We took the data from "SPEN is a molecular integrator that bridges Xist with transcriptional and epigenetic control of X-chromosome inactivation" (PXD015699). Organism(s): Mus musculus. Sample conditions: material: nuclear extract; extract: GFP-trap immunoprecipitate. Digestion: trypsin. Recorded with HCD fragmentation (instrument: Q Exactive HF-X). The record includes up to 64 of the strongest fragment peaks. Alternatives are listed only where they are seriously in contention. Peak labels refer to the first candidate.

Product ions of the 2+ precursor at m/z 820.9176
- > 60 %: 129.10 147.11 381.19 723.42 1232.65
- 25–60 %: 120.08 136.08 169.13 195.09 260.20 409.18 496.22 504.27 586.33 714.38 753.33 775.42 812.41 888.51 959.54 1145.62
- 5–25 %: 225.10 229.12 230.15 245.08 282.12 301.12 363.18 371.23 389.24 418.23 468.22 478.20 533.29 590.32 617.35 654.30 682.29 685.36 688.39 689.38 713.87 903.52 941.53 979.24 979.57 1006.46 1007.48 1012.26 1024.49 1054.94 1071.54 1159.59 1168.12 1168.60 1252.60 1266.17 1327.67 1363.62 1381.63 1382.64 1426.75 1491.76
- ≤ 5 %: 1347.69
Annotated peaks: y1 +K = 147.11; y2 +L = 260.20; y3 +E = 389.24; y4 +D = 504.27; y5 +I = 617.35; y6 +A = 688.39; y7 +S = 775.42; y8 +L = 888.51; y9 +A = 959.54; y10 +W = 1145.62; y11 +S = 1232.65; y12²⁺ +H = 685.36; y13 +G = 1426.75; y13²⁺ = 713.87; b4 = 409.18; b5 +S = 496.22; b6 +W = 682.29; b7 +A = 753.33; b10 +LSA = 1024.49; b12 +ID = 1252.60; b13 +E = 1381.63; y1-H2O = 129.10; y3-H2O = 371.23; y9-H2O = 941.53; b5-H2O = 478.20; b9-H2O²⁺ = 468.22; b13-H2O = 1363.62; a4 = 381.19; a6 = 654.30; p-NH3²⁺ = 812.41; internal-GH = 195.09; internal-HS = 225.10; internal-ID = 229.12; internal-DE = 245.08; internal-GHS = 282.12; b13+i = 1382.64
Potential peptides:
  VDGHSWALSAIDELK (confidence 0.99)
Modified residues: none
Calculated mass: 1639.8206 Da
Mass error: +0.0 ppm
Explained intensity: 67%
Bond coverage: 13 of 14
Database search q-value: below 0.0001
Stretches of unproven order: V1-D2